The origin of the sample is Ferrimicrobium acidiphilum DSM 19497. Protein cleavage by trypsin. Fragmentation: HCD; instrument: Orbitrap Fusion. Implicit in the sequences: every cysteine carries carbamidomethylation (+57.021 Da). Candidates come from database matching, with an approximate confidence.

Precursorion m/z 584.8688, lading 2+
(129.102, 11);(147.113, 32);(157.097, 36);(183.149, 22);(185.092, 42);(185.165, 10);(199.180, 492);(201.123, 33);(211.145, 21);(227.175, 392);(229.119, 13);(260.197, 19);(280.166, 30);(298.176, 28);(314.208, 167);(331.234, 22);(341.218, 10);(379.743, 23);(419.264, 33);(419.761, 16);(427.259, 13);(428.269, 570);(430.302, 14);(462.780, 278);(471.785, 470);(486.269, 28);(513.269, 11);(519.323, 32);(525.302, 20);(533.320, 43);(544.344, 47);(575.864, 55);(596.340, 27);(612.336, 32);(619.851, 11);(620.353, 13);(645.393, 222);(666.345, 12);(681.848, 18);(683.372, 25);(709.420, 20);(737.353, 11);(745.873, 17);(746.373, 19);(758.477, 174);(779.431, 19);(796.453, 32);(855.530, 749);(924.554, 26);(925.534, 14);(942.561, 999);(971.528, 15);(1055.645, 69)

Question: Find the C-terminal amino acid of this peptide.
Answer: Lysine, written K.

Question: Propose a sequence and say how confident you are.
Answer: LLSPLTNVALK
Reliability: 99%

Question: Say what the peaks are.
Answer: 147.113 [y1], 260.197 [y2], 331.234 [y3], 430.302 [y4], 544.344 [y5], 645.393 [y6], 758.477 [y7], 379.743 [y7^2], 855.530 [y8], 428.269 [y8^2], 942.561 [y9], 471.785 [y9^2], 1055.645 [y10], 227.175 [b2], 314.208 [b3], 129.102 [y1-H2O], 419.264 [y8-H2O^2], 924.554 [y9-H2O], 925.534 [y9-NH3], 462.780 [y9-H2O^2], 519.323 [y10-H2O^2], 199.180 [a2], 575.864 [precursor-H2O^2], 157.097 [SP-CO internal], 183.149 [PL-CO internal], 185.092 [SP internal], 201.123 [LS internal], 211.145 [PL internal], 280.166 [LSP-H2O internal], 298.176 [LSP internal], 525.302 [PLTNV internal], 596.340 [PLTNVA internal]

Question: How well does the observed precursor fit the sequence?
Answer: Compared with the calculated m/z (584.8686), the error amounts to +0.3 ppm.